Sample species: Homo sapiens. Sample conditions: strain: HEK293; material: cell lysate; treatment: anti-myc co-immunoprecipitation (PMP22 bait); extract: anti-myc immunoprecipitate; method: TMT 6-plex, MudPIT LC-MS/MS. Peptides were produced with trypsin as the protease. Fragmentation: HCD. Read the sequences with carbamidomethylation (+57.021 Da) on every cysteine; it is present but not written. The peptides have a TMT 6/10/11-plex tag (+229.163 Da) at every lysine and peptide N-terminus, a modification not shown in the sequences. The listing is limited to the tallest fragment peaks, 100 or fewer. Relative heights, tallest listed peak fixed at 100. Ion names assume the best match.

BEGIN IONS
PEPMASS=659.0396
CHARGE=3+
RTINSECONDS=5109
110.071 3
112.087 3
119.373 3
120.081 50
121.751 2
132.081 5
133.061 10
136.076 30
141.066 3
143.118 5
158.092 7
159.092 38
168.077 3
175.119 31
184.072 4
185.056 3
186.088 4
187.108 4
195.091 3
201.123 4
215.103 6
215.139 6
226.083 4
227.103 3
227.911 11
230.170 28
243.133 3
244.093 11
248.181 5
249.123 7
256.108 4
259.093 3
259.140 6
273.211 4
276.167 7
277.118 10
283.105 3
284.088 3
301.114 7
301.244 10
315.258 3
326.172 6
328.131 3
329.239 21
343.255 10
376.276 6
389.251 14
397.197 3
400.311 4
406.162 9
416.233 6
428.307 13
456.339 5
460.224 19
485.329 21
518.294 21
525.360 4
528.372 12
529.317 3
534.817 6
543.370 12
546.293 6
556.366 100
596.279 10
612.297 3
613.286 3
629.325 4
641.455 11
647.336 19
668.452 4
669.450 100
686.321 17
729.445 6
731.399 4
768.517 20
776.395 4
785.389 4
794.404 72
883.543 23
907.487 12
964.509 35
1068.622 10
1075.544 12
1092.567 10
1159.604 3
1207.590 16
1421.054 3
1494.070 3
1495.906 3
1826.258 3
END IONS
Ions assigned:
y1: 175.119
y2: 276.167
y3: 389.251
y4: 518.294
y5: 647.336
y6: 794.404
y7: 907.487
y8: 964.509
y9: 1092.567
y10: 1207.590
b1: 329.239
b2: 428.307
b3: 485.329
b4: 556.366
b5: 669.450
b6: 768.517
b7: 883.543
b9: 1068.622
y1-17: 158.092
y2-17: 259.140
y5-18: 629.325
y6-18: 776.395
y9-17: 1075.544
a1: 301.244
a2: 400.311
a4: 528.372
a5: 641.455
internal QG: 186.088
internal VD-28: 187.108
internal VD: 215.103
internal LT: 215.139
internal EL: 243.133
internal DQ: 244.093
internal FE-28: 249.123
internal EE: 259.093
internal FE: 277.118
internal DQG: 301.114
internal FEE: 406.162
Imm-R-17: 112.087
Imm-F: 120.081
whole tag: 230.170
Best match: VVGALVDQGIFEELTR
P(correct): 99%
Precursor mass error: -1.0 ppm
Matched intensity: 71%
Observed mass: 1974.097 Da
Order not fixed by the main ion series: none